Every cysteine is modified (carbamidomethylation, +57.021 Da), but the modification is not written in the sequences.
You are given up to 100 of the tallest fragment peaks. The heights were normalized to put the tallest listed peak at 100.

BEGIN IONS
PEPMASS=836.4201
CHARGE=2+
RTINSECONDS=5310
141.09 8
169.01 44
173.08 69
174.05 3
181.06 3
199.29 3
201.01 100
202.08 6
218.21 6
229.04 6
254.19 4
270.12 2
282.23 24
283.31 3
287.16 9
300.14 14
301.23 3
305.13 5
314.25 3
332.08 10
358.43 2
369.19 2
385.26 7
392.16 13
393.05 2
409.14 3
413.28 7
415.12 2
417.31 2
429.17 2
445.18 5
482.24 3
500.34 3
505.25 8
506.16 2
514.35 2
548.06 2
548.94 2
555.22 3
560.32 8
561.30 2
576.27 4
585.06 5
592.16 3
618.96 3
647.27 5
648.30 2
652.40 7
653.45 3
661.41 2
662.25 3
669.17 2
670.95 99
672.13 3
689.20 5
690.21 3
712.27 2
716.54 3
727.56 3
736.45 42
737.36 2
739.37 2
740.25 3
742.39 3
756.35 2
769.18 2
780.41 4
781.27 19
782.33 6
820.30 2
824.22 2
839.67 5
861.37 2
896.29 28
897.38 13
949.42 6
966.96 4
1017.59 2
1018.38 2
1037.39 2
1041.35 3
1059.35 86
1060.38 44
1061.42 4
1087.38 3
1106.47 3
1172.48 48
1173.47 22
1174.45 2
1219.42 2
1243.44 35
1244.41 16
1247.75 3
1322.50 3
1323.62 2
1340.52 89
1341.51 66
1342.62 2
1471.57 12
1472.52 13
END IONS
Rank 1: TVMPAIYDEFISSAK
Probability correct: 99%
Theoretical neutral mass: 1670.8226 Da
Precursor mass error: +1.8 ppm
Explained intensity: 74%
Cleavages seen: 10 of 14
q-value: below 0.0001
Protein match: Pyruvate, phosphate dikinase (ppdK, D6GPQ7)
Protein's organism: Filifactor alocis
Measured neutral mass: 1670.826 Da
Stretches of unproven order: T1-V2, E9-F10, S13-K15
Ions assigned: {"y3": 305.13, "y4": 392.16, "y5": 505.25, "y7": 781.27, "y8": 896.29, "y9": 1059.35, "y10": 1172.48, "y11": 1243.44, "y12": 1340.52, "y12 2+": 670.95, "y13": 1471.57, "y13 2+": 736.45, "b2": 201.01, "b3": 332.08, "b4": 429.17, "y3-H2O": 287.16, "y9-H2O": 1041.35, "y12-H2O": 1322.50, "b5-H2O": 482.24, "a2": 173.08, "y4 isotope": 393.05, "y5 isotope": 506.16, "y7 isotope": 782.33, "y8 isotope": 897.38, "y9 isotope": 1060.38, "y10 isotope": 1173.47, "y11 isotope": 1244.41, "y12 isotope": 1341.51, "y13 isotope": 1472.52}

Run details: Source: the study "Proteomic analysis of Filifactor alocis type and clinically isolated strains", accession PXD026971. Derived from Filifactor alocis. The study compares the whole proteomes of a Filifactor alocis reference strain and nine clinical oral isolates by label-free quantification, in triplicate cultures per strain. Strains carrying the RTX toxin gene ftxA are compared with strains lacking it. Experimental condition: material: cells; medium: fastidious anaerobe agar; time: 3 days; extract: tryptic digest (PreOmics iST). Proteins were proteolysed with trypsin. MS instrument: Orbitrap Fusion | fragmentation: HCD. MS2 resolution: low (0.5 m/z tolerance).